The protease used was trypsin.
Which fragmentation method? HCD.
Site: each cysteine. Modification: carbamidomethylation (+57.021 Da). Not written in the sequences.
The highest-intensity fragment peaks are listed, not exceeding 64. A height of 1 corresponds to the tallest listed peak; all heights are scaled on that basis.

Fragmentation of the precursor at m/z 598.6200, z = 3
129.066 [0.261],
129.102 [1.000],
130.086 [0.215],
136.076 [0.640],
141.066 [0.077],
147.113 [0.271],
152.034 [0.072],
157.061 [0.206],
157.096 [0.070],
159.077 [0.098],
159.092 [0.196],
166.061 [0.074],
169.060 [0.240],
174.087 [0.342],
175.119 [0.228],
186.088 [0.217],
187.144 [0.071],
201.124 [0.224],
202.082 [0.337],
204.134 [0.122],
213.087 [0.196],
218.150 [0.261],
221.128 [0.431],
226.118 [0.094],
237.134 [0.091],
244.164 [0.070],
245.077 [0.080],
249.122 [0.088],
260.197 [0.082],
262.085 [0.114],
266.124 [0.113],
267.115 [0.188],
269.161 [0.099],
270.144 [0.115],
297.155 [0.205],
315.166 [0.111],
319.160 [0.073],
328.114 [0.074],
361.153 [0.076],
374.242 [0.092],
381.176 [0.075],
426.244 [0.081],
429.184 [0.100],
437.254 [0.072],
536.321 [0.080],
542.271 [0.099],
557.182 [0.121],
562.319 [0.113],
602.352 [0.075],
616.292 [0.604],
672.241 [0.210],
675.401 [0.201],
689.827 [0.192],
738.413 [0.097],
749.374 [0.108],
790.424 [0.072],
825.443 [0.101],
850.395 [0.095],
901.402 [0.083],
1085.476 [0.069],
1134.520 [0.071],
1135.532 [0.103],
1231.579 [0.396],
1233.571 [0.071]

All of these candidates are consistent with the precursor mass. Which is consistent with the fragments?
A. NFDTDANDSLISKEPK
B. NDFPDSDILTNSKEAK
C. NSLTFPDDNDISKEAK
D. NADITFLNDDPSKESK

C
Matched b and y ions by option: 2 for A, 3 for B, 11 for C and 2 for D.

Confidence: high
Fragment annotation:
129.102,y1-H2O
130.086,y1-NH3
147.113,y1
174.087,a2
201.124,y2-NH3
202.082,b2
218.150,y2
297.155,b3-H2O
315.166,b3
328.114,int(PDD)
557.182,int(PDDND)
562.319,y5
616.292,y11^2
675.401,y6
689.827,y12^2
790.424,y7
1134.520,y10
1231.579,y11